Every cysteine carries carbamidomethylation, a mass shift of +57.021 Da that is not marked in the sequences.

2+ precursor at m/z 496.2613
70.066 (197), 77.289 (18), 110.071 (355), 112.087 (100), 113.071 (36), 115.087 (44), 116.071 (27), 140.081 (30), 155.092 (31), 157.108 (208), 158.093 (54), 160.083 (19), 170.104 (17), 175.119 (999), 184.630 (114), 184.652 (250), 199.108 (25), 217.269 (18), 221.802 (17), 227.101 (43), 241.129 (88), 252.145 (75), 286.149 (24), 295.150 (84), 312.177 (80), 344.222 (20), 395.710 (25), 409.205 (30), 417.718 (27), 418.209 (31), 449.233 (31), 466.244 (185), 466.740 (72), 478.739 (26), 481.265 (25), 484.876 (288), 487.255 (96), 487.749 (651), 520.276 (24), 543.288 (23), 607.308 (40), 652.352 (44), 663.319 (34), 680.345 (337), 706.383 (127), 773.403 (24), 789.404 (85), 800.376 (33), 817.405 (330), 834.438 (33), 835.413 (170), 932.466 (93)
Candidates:
  REVSAHHR, firm
Mods: none
Precursor error: -2.7 ppm
Share of listed intensity explained: 68%
Residues the ladder does not order: none
Matched peaks: 175.119 [y1], 487.749 [prec-NH3++], 110.071 [imm(H)], 680.345 [b6], 817.405 [b7], 157.108 [y1-H2O], 835.413 [y7], 706.383 [y6], 112.087 [imm(R-NH3)], 487.255 [prec-H2O++], 789.404 [a7], 295.150 [y2-NH3], 312.177 [y2], 158.093 [y1-NH3], 652.352 [a6], 607.308 [y5], 663.319 [b6-NH3], 800.376 [b7-NH3], 418.209 [y7++], 449.233 [y3], 409.205 [b7++], 520.276 [y4], 286.149 [b2], 543.288 [b5]

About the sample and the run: Biological source: Homo sapiens. Sample details: material: high-grade serous ovarian tumour tissue; clinical group: high-grade serous ovarian cancer. For digestion, trypsin was used. Fragmentation used: HCD.